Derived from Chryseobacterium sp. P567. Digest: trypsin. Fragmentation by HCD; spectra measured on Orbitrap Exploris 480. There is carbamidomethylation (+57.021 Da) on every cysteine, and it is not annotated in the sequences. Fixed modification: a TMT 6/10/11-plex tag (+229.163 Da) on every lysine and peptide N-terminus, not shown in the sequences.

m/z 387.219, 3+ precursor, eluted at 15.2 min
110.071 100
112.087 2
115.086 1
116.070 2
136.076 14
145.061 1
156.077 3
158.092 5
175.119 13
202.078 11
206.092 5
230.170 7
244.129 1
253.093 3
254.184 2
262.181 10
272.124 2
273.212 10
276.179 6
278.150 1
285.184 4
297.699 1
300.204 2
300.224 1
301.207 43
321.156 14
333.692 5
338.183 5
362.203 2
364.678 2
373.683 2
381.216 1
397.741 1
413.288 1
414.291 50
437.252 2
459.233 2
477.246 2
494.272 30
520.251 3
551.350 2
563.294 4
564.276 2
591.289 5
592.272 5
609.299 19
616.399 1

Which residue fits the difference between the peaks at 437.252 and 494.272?
With a residue mass of 57.021, glycine (G) matches the gap of 57.020.

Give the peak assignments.
m/z 110.07: immonium H
m/z 414.29: b2
m/z 301.21: b1
m/z 494.27: y4
m/z 609.30: y5
m/z 321.16: y2-NH3
m/z 136.08: immonium Y
m/z 175.12: y1
m/z 273.21: a1
m/z 230.17: whole tag
m/z 276.18: b3²⁺
m/z 592.27: y5-NH3
m/z 333.69: b4²⁺
m/z 338.18: y2
m/z 158.09: y1-NH3
m/z 253.09: internal-HN[+0.9840]
m/z 362.20: b5²⁺
m/z 272.12: internal-N[+0.9840]GV
m/z 477.25: y4-NH3
m/z 437.25: y3
m/z 551.35: b3
m/z 373.68: y6²⁺
m/z 112.09: immonium R-NH3
m/z 381.22: parent-H2O³⁺

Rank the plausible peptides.
ALHN[+0.9840]GVYR
ID confidence: confident, 99%
Competing matches: none